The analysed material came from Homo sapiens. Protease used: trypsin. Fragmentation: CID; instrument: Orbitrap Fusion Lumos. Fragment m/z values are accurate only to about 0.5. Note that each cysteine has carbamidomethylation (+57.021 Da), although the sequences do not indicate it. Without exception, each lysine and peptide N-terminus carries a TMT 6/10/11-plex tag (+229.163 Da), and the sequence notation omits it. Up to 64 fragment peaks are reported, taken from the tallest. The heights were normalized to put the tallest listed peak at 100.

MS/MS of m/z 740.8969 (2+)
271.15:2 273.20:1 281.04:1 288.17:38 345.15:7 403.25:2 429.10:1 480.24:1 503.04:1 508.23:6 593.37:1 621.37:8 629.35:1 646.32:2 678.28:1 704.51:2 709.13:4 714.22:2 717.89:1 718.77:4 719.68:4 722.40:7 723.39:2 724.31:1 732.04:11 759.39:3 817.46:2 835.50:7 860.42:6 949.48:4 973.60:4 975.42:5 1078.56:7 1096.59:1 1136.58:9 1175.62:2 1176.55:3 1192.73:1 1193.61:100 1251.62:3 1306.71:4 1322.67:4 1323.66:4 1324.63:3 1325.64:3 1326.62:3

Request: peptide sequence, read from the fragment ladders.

At charge 2+, a precursor m/z of 740.8969 gives a neutral mass of 1479.779 Da.

Reading the y ions from the C-terminus, with water plus a proton (19.018) as the start:
y2 288.17: +269.15 = a gap (could be L/I + R, in either order)
y3 403.25: +115.08 = D
y 759.39: +356.14 = an unresolved gap
y 860.42: +101.03 = T
y 973.60: +113.18 = L/I
y 1136.58: +162.98 = Y
Beyond the last y ion, up to the whole peptide (MH+): 344.21 = D with the terminal +229.16

For the b series, read from the N-terminus and start from a proton (1.007):
b1 345.15: +344.14 = D with the terminal +229.16
b2 508.23: +163.08 = Y
b3 621.37: +113.14 = L/I
b4 722.40: +101.03 = T
b5 835.50: +113.10 = L/I
b6 949.48: +113.98 = N
b7 1078.56: +129.08 = E
b8 1193.61: +115.05 = D
b9 1306.71: +113.10 = L/I
Gap from the last b ion to MH+ - H2O: 156.07 = R

Match: DYLTLNEDLR, calculated mass 1479.777 Da. Caveat: nothing in these steps tells L from I.

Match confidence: 99%
Peak assignments:
y2-NH3 271.15
y2 288.17
b1 345.15
y3 403.25
a2 480.24
b2 508.23
a3 593.37
b3 621.37
b4-H2O 704.51
b4 722.40
b4 M+1 723.39
precursor-H2O^2 732.04
y6 759.39
b5-H2O 817.46
b5 835.50
y7 860.42
b6 949.48
y8 973.60
b7 1078.56
y9 1136.58
b8-H2O 1175.62
b8-NH3 1176.55
b8 1193.61
b9 1306.71